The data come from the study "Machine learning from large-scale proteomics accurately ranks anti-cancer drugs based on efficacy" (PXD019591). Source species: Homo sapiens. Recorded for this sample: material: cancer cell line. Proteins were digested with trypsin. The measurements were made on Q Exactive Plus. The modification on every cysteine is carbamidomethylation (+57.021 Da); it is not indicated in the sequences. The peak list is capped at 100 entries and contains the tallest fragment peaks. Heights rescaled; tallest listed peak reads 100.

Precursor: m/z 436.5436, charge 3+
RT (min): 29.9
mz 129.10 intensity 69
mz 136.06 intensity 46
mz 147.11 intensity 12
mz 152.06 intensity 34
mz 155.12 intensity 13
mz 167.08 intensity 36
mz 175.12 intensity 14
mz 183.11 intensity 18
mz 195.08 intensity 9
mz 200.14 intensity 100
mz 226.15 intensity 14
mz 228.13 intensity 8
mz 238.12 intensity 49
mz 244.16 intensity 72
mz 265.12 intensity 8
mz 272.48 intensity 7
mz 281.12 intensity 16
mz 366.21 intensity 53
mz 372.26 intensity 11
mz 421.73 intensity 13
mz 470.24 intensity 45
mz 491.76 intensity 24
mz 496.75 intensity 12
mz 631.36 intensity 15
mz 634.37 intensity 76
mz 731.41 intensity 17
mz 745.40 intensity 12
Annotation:
| m/z | ion |
|---|---|
| 147.11 | y_1 +K |
| 244.16 | y_2 +P |
| 372.26 | y_3 +K |
| 631.36 | y_5 +CV |
| 745.40 | y_6 +N |
| 421.73 | y_7++ +P |
| 228.13 | b_2 +NL |
| 129.10 | y_1-H2O |
| 226.15 | y_2-H2O |
| 491.76 | y_9-H3PO4++ |
| 200.14 | a_2 |
What it could be:
- NLAS[+79.9663]PNCVKPK	99%
Mods: phosphorylation on S4; Molecular formula: C52H91N16O19PS; Theoretical neutral mass: 1306.6105 Da; Error: -1.1 ppm; Share of listed intensity explained: 44%; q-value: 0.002; Organism: Homo sapiens; Measured neutral mass: 1306.609 Da